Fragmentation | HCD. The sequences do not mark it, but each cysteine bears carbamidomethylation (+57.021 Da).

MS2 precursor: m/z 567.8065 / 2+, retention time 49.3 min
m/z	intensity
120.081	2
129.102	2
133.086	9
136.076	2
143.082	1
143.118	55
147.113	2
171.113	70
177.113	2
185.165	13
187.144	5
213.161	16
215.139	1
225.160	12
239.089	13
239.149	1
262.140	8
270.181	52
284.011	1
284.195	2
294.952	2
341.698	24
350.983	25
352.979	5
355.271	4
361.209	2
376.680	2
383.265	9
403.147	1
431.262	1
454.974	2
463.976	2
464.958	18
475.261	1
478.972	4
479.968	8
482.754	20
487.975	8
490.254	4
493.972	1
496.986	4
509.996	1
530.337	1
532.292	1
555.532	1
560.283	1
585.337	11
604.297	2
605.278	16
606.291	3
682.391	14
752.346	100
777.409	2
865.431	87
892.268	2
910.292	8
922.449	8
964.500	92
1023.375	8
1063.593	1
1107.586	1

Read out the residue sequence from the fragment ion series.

Converting the precursor at m/z 567.8065 (2+) to neutral mass gives 1133.598 Da.

Starting from water plus a proton (19.018), the y series reads from the C-terminus:
y1 147.113: +128.095 = K
y2 262.140: +115.027 = D
y3 361.209: +99.069 = V
y4 490.254: +129.045 = E
y5 605.278: +115.024 = D
y6 752.346: +147.068 = F
y7 865.431: +113.085 = L/I
y8 964.500: +99.069 = V
From the final y ion to the whole peptide (MH+): 170.11 = a mass that would fit A + V, or G + L/I

b ions read from the N-terminal end; the starting point is a proton (1.007):
b2 171.113: +170.106 = a mass that would fit A + V, or G + L/I
b3 270.181: +99.068 = V
b4 383.265: +113.084 = L/I
b5 530.337: +147.072 = F

Reading, N- to C-terminus: <170.106>VLFDEVDK (unresolved stretches are given as masses). L is written for L/I.

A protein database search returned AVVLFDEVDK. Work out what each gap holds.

- AV: calculated 170.106, observed 170.106
The peptide's calculated mass is 1133.597 Da.

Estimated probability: 99%
Assigned peaks:
mz,ion
147.113,y1
262.140,y2
361.209,y3
490.254,y4
605.278,y5
752.346,y6
376.680,y6^2
865.431,y7
964.500,y8
482.754,y8^2
532.292,y9^2
171.113,b2
270.181,b3
383.265,b4
530.337,b5
129.102,y1-H2O
143.118,a2
355.271,a4
185.165,VL-CO internal
213.161,VL internal
120.081,F immonium